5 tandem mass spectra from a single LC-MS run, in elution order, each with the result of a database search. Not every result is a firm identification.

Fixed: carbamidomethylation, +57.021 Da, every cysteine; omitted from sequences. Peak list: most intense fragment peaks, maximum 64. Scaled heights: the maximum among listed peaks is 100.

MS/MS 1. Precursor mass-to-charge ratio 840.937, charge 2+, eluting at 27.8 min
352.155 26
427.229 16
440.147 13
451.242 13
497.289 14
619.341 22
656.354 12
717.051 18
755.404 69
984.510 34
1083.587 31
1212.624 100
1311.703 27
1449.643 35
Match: GNPTVEVDIHTSNGIK
Est. probability: 0.90
Molecular formula: C71H117N21O26 | Monoisotopic mass: 1679.8479 Da
Annotation: y6 = 619.34 | y12^2+ = 656.35 | y14^2+ = 755.40 | y9 = 984.51 | y10 = 1083.59 | y11 = 1212.62 | y12 = 1311.70

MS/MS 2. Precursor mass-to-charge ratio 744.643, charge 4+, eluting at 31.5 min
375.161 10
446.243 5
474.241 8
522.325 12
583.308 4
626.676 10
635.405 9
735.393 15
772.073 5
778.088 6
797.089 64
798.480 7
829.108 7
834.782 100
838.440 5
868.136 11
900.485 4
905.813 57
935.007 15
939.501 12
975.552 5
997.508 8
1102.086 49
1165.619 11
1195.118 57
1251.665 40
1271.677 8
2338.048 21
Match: IM(ox)NVLGEPIDERGEIKTEHYLPIHR
Est. probability: 0.90
Molecular formula: C131H211N37O40S | Monoisotopic mass: 2974.5335 Da
Annotation: a4 = 446.24 | b4 = 474.24 | y4 = 522.33 | y9^2+ = 583.31 | y15^3+ = 626.68 | y5 = 635.41 | y19^3+ = 778.09 | y20^3+ = 797.09 | y6 = 798.48 | y21^3+ = 834.78 | y23^3+ = 905.81 | y15^2+ = 939.50 | y18^2+ = 1102.09 | y9 = 1165.62 | y20^2+ = 1195.12 | y21^2+ = 1251.67

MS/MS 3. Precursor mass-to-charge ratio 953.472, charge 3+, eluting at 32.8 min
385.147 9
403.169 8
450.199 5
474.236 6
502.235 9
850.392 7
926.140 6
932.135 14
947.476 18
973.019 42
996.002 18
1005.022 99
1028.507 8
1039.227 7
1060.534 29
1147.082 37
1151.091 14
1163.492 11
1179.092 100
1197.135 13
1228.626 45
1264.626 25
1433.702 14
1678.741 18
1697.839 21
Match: M(ox)PSAVGYQPTLSTEM(ox)GTLQERITSTK
Est. probability: 0.60
Competing matches: anything else, probability 0.40
Annotation: b4 = 403.17 | b5 = 502.24 | b8 = 850.39 | precursor-CH4SO^3+ = 932.14 | precursor-H2O^3+ = 947.48 | y18-CH4SO^2+ = 973.02 | y18-H2O^2+ = 996.00 | y18^2+ = 1005.02 | y19-NH3^2+ = 1060.53 | y21^2+ = 1179.09 | y22^2+ = 1228.63 | y15 = 1697.84

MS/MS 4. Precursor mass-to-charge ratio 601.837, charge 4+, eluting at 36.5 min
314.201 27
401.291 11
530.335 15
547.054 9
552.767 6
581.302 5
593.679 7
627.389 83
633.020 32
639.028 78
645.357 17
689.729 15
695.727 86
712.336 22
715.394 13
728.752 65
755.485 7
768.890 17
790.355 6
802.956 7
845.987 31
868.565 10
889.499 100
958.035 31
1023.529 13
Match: GYVGIHSSGFRDFLLKPELLR
Est. probability: 0.99
Molecular formula: C112H174N30O29 | Monoisotopic mass: 2403.3063 Da
Annotation: y5^2+ = 314.20 | y3 = 401.29 | y4 = 530.34 | b11^2+ = 581.30 | y5 = 627.39 | y16^3+ = 639.03 | y18^3+ = 695.73 | b13^2+ = 712.34 | y19^3+ = 728.75 | y6 = 755.49 | b14^2+ = 768.89 | y14^2+ = 845.99 | y7 = 868.57 | y15^2+ = 889.50 | y16^2+ = 958.04

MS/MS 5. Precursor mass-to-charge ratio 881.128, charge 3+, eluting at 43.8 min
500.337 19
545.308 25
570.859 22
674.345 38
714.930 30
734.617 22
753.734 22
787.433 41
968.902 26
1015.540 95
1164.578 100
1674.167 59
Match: IQVEHPVTEMIYSVDLIEEQIR
Est. probability: 0.60
Competing matches: anything else, probability 0.40
Annotation: y4 = 545.31 | y5 = 674.35 | y6 = 787.43 | y8 = 1015.54 | b10 = 1164.58

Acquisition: Species of origin: Arabidopsis thaliana. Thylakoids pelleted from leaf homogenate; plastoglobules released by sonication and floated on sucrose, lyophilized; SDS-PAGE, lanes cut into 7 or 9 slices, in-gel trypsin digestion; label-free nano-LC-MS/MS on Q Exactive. Recorded for this sample: strain: Col-0; time: 2.5 weeks growth; medium: soil, 16 hour photoperiod. Digestion of the proteins employed trypsin. MS instrument: Q Exactive.